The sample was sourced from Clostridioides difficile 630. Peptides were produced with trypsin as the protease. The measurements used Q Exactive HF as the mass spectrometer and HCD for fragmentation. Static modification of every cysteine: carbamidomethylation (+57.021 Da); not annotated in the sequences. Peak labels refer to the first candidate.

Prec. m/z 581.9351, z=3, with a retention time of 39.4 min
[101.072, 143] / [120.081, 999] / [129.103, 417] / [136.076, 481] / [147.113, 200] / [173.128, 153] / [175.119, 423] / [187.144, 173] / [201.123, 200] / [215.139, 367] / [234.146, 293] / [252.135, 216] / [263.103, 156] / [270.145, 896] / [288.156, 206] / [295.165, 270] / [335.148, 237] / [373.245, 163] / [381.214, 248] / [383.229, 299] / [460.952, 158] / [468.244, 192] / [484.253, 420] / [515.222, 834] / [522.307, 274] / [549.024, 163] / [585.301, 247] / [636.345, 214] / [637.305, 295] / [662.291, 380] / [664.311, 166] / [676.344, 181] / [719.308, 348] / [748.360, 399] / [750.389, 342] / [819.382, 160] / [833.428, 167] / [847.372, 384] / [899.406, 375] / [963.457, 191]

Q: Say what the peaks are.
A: 175.119 [y1 +R], 522.307 [y4 +SFI], 636.345 [y5 +N], 750.389 [y6 +N], 515.222 [b4], 662.291 [b5 +F], 719.308 [b6 +G], 847.372 [b7 +Q], 833.428 [y7-CH4SO], 101.072 [immonium Q], 120.081 [immonium F]

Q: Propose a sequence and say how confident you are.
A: RDQDFGQM[Oxidation]NNSFIR, 0.99

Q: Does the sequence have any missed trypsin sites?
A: 1, after R1.

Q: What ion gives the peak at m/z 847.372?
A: m/z 847.372 = b7; the first 7 residues (RDQDFGQ), charge 1+.